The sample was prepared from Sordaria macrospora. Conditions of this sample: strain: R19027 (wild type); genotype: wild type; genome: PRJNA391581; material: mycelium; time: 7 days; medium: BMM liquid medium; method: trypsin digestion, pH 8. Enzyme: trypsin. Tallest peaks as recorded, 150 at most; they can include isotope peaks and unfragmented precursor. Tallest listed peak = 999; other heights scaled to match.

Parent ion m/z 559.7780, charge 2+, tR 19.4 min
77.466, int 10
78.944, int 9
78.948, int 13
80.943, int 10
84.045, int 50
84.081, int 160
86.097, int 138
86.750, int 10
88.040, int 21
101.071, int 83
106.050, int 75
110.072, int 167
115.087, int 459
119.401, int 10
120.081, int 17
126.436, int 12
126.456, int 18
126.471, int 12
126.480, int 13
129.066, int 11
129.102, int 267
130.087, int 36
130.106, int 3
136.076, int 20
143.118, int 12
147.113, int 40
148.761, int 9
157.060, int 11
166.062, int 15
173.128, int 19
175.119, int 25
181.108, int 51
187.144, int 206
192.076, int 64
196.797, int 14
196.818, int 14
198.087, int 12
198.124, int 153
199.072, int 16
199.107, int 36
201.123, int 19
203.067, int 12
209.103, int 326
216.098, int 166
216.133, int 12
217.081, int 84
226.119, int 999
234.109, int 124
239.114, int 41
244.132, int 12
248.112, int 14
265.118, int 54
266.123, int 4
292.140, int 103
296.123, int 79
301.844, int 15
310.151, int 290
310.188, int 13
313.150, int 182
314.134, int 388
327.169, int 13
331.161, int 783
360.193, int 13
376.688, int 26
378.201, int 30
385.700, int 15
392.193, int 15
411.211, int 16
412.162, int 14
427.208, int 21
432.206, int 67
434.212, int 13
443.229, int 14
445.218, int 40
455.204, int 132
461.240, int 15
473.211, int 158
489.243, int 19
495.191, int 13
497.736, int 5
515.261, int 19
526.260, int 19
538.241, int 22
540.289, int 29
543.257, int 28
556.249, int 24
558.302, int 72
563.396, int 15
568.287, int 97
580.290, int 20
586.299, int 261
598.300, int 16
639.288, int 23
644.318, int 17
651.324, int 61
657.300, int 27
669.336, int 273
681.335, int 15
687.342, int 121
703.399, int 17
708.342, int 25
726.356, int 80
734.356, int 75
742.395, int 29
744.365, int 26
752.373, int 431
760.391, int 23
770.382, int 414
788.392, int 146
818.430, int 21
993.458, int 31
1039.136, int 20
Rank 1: AHTYLTTPQS
Conf.: near certain
Chemical formula: C49H75N13O17 | Monoisotopic mass: 1117.5404 Da | Error: +0.9 ppm | Neutral mass: 1117.541 Da | Order not fixed by the main ion series: A1-H2
Labelled peaks: [(84.045, "Imm-Q-NH3"), (86.097, "Imm-L/I"), (88.040, "y1-H2O+"), (101.071, "Imm-Q"), (106.050, "y1+"), (110.072, "Imm-H"), (136.076, "Imm-Y"), (181.108, "a2+"), (198.124, "int PQ-CO"), (199.107, "int TP"), (209.103, "b2+"), (216.098, "y2-H2O+"), (217.081, "y2-NH3+"), (226.119, "int PQ"), (234.109, "y2+"), (239.114, "int HT"), (265.118, "int TY"), (266.123, "int TY isotope"), (292.140, "b3-H2O+"), (310.151, "b3+"), (313.150, "y3-H2O+"), (314.134, "y3-NH3+"), (327.169, "int TPQ"), (331.161, "y3+"), (360.193, "int TYL-H2O"), (378.201, "int TYL"), (385.700, "b7-H2O++"), (432.206, "y4+"), (443.229, "b8++"), (445.218, "a4+"), (455.204, "b4-H2O+"), (473.211, "b4+"), (515.261, "y9-H2O++"), (558.302, "a5+"), (568.287, "b5-H2O+"), (586.299, "b5+"), (669.336, "b6-H2O+"), (687.342, "b6+"), (770.382, "b7-H2O+"), (788.392, "b7+")]